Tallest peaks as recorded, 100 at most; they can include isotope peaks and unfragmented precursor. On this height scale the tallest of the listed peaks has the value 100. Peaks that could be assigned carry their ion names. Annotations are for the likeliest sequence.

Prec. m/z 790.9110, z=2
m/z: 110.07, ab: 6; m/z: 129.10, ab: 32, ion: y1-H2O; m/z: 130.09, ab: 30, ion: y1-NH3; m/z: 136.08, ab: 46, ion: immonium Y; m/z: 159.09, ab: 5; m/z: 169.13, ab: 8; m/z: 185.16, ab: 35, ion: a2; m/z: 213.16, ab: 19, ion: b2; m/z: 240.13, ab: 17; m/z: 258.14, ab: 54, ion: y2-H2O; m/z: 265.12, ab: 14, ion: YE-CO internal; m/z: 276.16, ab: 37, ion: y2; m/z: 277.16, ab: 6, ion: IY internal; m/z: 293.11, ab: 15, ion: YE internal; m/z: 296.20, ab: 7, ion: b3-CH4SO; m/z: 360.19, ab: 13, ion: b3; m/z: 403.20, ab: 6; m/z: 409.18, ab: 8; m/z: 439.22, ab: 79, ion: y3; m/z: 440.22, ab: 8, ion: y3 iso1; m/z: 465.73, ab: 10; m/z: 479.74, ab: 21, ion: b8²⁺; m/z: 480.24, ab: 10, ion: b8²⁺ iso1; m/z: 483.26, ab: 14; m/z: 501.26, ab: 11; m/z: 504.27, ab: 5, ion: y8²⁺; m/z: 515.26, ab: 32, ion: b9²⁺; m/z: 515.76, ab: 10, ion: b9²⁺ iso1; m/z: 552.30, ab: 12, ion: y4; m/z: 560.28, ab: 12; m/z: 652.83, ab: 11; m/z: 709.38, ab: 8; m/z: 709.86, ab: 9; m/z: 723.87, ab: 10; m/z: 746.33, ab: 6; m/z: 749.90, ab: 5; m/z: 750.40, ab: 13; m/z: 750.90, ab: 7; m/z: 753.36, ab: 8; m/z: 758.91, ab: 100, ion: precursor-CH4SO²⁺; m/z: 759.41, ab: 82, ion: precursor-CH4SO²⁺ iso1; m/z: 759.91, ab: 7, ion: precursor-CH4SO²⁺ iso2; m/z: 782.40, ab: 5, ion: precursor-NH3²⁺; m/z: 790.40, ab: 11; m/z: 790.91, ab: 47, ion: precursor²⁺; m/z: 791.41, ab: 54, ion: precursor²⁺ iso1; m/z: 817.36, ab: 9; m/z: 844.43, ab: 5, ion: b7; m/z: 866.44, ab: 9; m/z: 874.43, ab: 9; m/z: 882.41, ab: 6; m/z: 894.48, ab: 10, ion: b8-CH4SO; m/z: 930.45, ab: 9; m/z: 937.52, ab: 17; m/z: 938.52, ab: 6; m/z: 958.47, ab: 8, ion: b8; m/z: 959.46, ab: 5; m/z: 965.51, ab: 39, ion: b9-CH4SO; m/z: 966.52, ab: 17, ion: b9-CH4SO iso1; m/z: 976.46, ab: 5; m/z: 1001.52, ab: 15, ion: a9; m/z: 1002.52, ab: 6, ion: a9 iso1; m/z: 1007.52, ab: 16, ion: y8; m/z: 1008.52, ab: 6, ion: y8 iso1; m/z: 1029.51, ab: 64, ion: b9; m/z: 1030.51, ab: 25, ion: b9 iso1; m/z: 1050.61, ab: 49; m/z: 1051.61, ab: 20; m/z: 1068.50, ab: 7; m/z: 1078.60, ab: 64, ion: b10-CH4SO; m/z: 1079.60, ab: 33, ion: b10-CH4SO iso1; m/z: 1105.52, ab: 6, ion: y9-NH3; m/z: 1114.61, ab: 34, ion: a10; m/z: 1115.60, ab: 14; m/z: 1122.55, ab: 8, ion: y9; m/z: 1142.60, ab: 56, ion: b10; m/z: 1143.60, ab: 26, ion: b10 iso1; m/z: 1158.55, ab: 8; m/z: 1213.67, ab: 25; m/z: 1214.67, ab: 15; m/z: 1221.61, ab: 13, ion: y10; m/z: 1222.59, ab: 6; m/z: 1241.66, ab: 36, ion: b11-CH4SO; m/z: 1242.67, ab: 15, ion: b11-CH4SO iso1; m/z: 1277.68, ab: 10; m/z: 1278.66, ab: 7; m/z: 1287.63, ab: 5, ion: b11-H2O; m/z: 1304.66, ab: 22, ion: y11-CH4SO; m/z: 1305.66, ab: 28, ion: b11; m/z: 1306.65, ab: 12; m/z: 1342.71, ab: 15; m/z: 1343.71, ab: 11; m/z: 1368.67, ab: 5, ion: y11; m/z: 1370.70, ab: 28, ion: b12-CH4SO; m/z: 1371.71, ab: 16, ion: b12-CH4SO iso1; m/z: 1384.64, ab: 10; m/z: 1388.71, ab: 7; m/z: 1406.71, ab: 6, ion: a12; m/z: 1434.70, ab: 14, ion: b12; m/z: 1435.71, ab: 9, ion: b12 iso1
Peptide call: VLM[+15.9949]VDRNNAIYEK (99%)
PTMs: oxidation on M3
Theoretical neutral mass: 1579.8028 Da
Matched intensity: 75%
Protein: Transforming growth factor beta-1 proprotein (Tgfb1, P04202)
Position in protein: 111-123
Species: Mus musculus
Precursor neutral mass: 1579.807 Da
Residues the ladder does not order: V1-L2, R6-N7

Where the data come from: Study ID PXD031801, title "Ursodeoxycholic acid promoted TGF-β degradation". The sample under study is from Mus musculus. Proteins were proteolysed with trypsin. How were the spectra acquired? On Orbitrap Fusion Lumos, using HCD.